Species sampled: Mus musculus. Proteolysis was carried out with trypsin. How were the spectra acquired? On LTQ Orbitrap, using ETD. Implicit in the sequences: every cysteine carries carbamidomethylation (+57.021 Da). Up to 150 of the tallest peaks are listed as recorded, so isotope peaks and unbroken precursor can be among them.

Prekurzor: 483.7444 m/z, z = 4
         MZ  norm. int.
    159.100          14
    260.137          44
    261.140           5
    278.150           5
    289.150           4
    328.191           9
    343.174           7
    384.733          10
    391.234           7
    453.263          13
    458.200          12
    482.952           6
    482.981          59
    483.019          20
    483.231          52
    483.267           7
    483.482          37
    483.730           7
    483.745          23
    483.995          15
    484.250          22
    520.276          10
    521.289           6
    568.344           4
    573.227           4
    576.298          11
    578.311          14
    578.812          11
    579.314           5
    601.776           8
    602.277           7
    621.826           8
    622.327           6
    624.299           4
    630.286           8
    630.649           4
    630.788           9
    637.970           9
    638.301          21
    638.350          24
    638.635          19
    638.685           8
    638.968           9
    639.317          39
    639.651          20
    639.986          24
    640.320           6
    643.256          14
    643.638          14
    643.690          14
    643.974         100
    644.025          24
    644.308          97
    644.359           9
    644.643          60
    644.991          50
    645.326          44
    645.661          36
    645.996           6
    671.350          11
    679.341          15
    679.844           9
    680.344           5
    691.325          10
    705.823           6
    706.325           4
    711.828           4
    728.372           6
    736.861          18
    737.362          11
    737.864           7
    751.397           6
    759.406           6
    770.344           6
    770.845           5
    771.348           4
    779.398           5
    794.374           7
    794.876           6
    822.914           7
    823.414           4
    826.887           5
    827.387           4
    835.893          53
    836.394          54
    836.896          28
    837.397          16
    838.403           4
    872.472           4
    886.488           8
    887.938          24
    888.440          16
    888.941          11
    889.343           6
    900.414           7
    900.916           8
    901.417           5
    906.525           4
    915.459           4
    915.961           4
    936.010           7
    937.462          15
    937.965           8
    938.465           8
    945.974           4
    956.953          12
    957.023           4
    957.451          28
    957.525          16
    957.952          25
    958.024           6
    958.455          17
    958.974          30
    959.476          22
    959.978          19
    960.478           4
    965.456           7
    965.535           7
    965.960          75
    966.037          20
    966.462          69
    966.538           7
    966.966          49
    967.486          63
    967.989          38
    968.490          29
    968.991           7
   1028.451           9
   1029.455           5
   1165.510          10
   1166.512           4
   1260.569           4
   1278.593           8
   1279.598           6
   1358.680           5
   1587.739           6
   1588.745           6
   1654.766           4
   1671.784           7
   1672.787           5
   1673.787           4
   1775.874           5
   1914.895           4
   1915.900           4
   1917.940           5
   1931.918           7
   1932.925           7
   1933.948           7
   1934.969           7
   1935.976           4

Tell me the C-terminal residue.
R, arginine.

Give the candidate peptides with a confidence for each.
SSPSLSDSYSHLSGRPVR, probability 0.99

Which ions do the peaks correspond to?
887.938 is c17^2, 483.745 is precursor^4, 484.250 is precursor^4 2nd isotope, 888.440 is c17^2 isotope, 679.341 is z12^2, 483.995 is precursor^4 isotope, 159.100 is z1, 578.311 is z10^2, 453.263 is z8^2, 888.941 is c17^2 2nd isotope, 578.812 is z10^2 isotope, 576.298 is c6, 384.733 is z7^2, 1165.510 is c11, 691.325 is c7, 328.191 is z6^2, 1028.451 is c10, 679.844 is z12^2 isotope, 621.826 is z11^2, 1278.593 is c12, 822.914 is z15^2, 1279.598 is c12 isotope, 622.327 is z11^2 isotope, 1358.680 is z12+1, 779.398 is z14^2, 680.344 is z12^2 2nd isotope, 579.314 is z10^2 2nd isotope, 1029.455 is c10 isotope, 823.414 is z15^2 isotope, 1166.512 is c11 isotope, 906.525 is z8+1, 289.150 is c3, 568.344 is z5, 711.828 is c14^2

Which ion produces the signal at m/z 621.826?
mz=621.826; ion=z11^2; description=the last 11 residues (SYSHLSGRPVR), charge 2+

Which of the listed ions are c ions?
c3, c6, c7, c10, c11, c12, c14 and c17.

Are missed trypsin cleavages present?
No missed sites.

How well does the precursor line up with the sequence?
The calculated m/z comes out at 483.7447, for an error of -0.6 ppm.